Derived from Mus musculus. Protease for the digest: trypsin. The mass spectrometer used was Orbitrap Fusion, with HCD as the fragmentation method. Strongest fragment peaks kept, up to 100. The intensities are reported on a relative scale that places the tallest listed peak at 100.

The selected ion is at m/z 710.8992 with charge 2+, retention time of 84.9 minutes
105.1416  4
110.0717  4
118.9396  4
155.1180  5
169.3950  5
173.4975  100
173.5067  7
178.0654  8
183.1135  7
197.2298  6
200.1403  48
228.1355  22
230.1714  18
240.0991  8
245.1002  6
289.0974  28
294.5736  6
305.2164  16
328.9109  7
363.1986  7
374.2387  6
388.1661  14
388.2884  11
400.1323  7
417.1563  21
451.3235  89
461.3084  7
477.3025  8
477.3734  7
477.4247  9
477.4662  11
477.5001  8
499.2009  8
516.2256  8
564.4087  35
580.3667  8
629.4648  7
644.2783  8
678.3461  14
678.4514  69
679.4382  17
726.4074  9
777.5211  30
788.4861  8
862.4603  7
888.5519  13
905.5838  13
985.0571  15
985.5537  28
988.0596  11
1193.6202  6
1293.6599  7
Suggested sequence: NIC[Carbamidomethyl]QQVNIK[TMTpro]
Conf.: 99%
Elemental formula: C54[13C]7H106N16[15N]2O18S | Theoretical neutral mass: 1419.7829 Da | Error: +0.7 ppm | Intensity explained: 50% | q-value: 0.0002 | From protein: Eukaryotic translation initiation factor 3 subunit A (Eif3a, P23116) | Protein positions: 76-84 | Precursor neutral mass: 1419.784 Da | Order not shown by the fragments: N1-I2
Peaks accounted for: y1 +K[TMTpro] 451.32 | y2 +I 564.41 | y3 +N 678.45 | y4 +V 777.52 | y5 +Q 905.58 | b2 +NI 228.14 | b3 +C[Carbamidomethyl] 388.17 | b4 +Q 516.23 | y5-NH3 888.55 | b4-NH3 499.20 | a2 200.14 | int. C[Carbamidomethyl]Q 289.10 | int. C[Carbamidomethyl]QQ 417.16 | cleaved tag 305.22